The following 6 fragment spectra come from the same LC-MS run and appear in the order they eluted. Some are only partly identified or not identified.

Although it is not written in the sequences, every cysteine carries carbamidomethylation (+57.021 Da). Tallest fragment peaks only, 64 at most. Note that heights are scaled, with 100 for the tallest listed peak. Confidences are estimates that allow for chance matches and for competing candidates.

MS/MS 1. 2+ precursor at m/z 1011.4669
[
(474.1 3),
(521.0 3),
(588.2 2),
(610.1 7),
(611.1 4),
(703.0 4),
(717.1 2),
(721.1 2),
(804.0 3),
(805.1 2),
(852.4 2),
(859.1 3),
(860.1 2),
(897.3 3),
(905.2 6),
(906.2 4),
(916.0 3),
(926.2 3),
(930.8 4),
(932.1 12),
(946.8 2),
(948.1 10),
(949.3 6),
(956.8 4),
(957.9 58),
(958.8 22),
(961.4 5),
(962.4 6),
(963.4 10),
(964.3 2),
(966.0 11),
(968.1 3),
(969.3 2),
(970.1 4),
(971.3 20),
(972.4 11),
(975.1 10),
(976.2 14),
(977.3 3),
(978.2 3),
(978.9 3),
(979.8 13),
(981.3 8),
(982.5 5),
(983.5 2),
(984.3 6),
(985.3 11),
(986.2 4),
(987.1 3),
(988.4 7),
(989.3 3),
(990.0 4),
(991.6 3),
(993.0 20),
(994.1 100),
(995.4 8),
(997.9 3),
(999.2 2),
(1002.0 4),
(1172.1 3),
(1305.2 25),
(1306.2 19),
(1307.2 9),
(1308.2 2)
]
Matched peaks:
- 588.2: y5
- 961.4: y8
Assignment: MHSANHNRIEDENGLER (confidence 15%) / AQDCLLP(+15.99)M(+15.99)GVTSENVAER (confidence 10%)
Another sequence also explains some of the peaks.

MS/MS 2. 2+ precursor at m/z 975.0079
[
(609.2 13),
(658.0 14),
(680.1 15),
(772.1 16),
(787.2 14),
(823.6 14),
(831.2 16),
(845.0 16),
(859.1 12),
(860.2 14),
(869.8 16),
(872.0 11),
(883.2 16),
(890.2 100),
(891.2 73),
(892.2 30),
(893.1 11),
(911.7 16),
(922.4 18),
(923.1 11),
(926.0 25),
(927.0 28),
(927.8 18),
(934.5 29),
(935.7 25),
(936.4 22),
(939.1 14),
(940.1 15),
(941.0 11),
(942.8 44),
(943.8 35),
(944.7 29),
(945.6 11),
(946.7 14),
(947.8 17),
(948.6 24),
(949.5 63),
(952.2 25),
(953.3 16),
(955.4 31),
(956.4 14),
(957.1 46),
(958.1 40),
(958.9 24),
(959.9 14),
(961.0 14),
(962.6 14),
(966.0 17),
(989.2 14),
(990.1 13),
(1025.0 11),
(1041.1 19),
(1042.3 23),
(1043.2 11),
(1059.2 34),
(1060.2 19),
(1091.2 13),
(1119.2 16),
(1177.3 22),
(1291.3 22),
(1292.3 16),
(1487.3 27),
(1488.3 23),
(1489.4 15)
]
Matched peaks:
- 609.2: y5
- 658.0: b6
- 680.1: y6
- 772.1: b7
- 859.1: b8
- 890.2: y8
- 891.2: y8 isotope
- 966.0: precursor-H2O++
- 989.2: y9
- 1059.2: b10
- 1060.2: b10 isotope
- 1177.3: y11
- 1291.3: y12
- 1292.3: y12 isotope
- 1487.3: y14
- 1488.3: y14 isotope
Assignment: M(+15.99)ISNPVNSTVPIASEVFK (confidence 99%)

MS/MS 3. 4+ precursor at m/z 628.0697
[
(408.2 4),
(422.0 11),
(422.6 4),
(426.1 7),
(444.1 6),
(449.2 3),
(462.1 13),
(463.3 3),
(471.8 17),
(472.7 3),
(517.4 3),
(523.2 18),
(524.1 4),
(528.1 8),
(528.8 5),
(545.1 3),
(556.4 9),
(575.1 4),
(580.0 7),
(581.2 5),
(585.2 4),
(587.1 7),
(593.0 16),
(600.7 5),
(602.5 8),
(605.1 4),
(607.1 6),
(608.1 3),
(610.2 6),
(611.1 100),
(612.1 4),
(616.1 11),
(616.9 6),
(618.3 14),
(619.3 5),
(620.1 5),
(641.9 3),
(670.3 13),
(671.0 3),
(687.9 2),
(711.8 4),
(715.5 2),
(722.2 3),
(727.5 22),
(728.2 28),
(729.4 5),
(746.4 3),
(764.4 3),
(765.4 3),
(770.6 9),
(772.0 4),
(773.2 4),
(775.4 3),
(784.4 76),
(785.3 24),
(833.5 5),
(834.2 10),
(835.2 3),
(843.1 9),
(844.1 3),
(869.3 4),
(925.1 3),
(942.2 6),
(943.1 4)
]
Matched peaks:
- 523.2: y15+++
- 556.4: y16+++
- 587.1: b6
- 670.3: y6 or y13++
- 728.2: y14++
- 770.6: y23+++
- 784.4: y15++
- 834.2: y16++
- 843.1: b9
- 844.1: b9 isotope
- 942.2: b10
- 943.1: b10 isotope
Assignment: AEATDVANAVLDGSDAILLGAETHR (confidence 55%) / AEATDVANAVLDGTDGILLGAETHR (confidence 30%)
Another sequence also explains some of the peaks.

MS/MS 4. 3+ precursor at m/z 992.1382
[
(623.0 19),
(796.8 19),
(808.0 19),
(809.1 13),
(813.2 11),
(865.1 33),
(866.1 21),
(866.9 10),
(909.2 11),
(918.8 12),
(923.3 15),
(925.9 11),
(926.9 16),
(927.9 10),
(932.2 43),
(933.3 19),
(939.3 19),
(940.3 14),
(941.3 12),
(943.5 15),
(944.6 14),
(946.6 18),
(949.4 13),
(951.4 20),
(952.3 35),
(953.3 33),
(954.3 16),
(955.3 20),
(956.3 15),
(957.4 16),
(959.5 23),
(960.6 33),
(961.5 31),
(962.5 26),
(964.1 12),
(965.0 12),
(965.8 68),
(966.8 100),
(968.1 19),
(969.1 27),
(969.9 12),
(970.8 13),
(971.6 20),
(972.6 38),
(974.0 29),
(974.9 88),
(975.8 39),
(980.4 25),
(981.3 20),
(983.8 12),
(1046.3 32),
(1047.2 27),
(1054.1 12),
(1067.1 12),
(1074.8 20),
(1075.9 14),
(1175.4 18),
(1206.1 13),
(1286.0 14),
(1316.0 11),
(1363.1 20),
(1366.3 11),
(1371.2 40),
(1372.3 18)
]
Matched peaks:
- 865.1: y9
- 866.1: y9 isotope
- 1286.0: b25++
- 1371.2: b27++
Assignment: N(+0.98)M(+15.99)ITGTSQADCAVLIIDSTTGGFEAGISK (confidence 40%) / NM(+15.99)ITGTSQ(+0.98)ADCAVLIIDSTTGGFEAGISK (confidence 20%)
The site of the modification is ambiguous.

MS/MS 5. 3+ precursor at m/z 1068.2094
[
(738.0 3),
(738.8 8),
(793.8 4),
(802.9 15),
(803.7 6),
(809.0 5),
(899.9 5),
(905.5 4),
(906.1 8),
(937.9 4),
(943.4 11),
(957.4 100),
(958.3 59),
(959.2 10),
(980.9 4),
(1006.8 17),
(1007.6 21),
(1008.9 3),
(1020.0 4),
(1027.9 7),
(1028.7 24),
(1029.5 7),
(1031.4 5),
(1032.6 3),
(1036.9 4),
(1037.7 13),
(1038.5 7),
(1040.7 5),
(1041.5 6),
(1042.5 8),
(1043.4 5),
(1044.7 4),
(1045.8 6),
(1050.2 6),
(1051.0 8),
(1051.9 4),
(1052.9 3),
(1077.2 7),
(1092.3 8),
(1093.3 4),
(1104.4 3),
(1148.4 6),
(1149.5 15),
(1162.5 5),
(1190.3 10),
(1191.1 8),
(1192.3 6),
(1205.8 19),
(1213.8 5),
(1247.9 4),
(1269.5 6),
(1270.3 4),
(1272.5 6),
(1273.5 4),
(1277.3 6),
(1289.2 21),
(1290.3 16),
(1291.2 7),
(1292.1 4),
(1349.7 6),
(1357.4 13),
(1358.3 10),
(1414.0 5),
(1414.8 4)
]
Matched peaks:
- 802.9: y14++
- 809.0: y7
- 957.4: y17++
- 1006.8: y18++
- 1077.2: b9
- 1092.3: y20++
- 1149.5: y21++
- 1190.3: b10
- 1191.1: b10 isotope
- 1289.2: b11
- 1290.3: b11 isotope
- 1357.4: y24++
- 1414.0: y25++
Assignment: (+27.99)-YAIICQENGLVPIVEPEILVDGPHDIDR (confidence 35%)

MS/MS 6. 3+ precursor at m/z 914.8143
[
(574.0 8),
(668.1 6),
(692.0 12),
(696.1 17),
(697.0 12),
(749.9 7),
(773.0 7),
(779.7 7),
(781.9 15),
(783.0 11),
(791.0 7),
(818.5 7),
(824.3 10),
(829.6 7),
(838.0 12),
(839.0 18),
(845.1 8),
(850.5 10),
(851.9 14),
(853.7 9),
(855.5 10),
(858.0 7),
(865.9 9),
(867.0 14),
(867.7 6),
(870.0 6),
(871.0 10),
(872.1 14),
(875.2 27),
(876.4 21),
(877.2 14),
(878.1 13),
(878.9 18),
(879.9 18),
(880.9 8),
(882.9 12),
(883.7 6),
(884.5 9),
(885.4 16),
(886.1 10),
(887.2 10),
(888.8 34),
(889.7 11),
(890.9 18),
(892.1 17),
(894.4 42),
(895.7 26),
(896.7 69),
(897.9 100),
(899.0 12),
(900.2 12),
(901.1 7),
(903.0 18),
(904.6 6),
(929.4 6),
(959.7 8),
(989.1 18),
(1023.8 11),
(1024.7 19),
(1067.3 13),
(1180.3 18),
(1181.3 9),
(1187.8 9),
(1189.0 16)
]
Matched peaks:
- 692.0: y6
- 696.1: b6
- 781.9: y14++
- 791.0: y7
- 989.1: y9
- 1023.8: y18++
- 1067.3: b9
- 1180.3: b10
- 1181.3: b10 isotope
- 1187.8: y21++
Assignment: (+27.99)-LLIDNVEELLPIVYTPTVGEACQK (confidence 25%)

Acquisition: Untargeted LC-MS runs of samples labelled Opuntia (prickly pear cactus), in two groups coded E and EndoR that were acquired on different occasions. Cleavage enzyme: trypsin. Peptide fragmentation: CID. The fragment scans are low resolution (about ±0.5 m/z).